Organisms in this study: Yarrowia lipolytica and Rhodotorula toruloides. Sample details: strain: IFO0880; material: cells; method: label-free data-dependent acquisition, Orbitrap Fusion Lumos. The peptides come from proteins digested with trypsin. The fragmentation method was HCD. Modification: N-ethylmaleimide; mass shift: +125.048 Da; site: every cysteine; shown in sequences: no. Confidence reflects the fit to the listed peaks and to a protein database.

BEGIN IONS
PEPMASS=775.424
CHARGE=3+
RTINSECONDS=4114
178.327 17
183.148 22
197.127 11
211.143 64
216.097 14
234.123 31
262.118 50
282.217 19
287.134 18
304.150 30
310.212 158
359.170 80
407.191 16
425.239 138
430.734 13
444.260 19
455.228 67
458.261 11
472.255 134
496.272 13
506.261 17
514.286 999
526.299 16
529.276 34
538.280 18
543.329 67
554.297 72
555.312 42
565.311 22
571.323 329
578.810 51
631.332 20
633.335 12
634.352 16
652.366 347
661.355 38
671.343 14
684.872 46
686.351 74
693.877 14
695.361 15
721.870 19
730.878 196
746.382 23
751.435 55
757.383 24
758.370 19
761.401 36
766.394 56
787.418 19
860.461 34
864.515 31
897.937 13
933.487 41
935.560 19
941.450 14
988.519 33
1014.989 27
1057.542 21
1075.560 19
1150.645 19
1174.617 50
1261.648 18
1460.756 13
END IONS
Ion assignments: int. SQA (287.13) | int. LVP (310.21) | int. PPPD (407.19) | b7(2+) (430.73) | y4 (458.26) | int. PPPDV (506.26) | b9-18(2+) (529.28) | b9(2+) (538.28) | y5 (555.31) | b10-18(2+) (578.81) | b11(2+) (631.33) | b5 (633.34) | y6-18 (634.35) | y6 (652.37) | b12-18(2+) (686.35) | b12(2+) (695.36) | b13-18(2+) (721.87) | b13(2+) (730.88) | y7 (751.44) | b6 (761.40) | b14(2+) (787.42) | b7 (860.46) | y8 (864.52) | y9 (935.56) | b8 (988.52) | b9-18 (1057.54) | b9 (1075.56) | y11 (1150.65) | b10 (1174.62) | b11 (1261.65) | b13 (1460.76)
Candidate sequences:
1) RAYLEQVQSVSQALVPPPDVK | 99%
PTMs: none
Molecular formula: C104H170N28O32
Calculated monoisotopic mass: 2323.2536 Da
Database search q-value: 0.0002